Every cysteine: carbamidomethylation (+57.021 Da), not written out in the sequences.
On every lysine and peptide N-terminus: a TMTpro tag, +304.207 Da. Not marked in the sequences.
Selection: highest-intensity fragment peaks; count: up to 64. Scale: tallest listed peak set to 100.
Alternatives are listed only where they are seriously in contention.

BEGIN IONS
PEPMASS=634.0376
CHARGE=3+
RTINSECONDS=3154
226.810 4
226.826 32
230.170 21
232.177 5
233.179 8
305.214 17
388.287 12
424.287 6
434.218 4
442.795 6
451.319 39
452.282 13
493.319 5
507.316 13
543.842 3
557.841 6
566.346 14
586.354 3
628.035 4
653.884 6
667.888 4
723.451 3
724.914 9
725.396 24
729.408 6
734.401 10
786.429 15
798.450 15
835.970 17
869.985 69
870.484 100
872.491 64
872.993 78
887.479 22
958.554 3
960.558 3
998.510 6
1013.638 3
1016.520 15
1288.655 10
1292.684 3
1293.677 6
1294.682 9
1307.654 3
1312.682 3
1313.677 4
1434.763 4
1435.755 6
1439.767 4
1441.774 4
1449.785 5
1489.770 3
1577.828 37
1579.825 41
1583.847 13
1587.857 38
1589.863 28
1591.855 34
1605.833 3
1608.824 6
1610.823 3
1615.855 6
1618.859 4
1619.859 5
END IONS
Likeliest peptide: FKETGYDK
Assignment confidence: confident, 99%
Elemental formula: C69[13C]21H141N13[15N]6O24
Error: -0.7 ppm
Share of listed intensity explained: 23%
Bond coverage: 7 of 7
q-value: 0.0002
Protein's organism: Bdellovibrio bacteriovorus
Observed mass: 1899.091 Da
Order not fixed by the main ion series: none
Peak labels: y1 at 451.32, y2 at 566.35, y3 at 729.41, y4 at 786.43, y5 at 887.48, y6 at 1016.52, y7++ at 724.91, b1 at 452.28, b2++ at 442.80, b3++ at 507.32, b4++ at 557.84, b5++ at 586.35, b6++ at 667.89, b7 at 1449.79, b7++ at 725.40, y6-H2O at 998.51, a1 at 424.29, p-H2O+++ at 628.04, cleaved tag at 305.21

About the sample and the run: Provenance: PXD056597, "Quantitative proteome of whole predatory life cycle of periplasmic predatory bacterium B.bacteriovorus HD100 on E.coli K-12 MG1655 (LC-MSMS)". Source species: Bdellovibrio bacteriovorus HD100. Experimental condition: strain: HD100 and K-12 MG1655; material: cell pellet; genotype: wild type; medium: Ca/HEPES buffer. Enzyme used for proteolysis: trypsin. Instrument used: Orbitrap Fusion Lumos.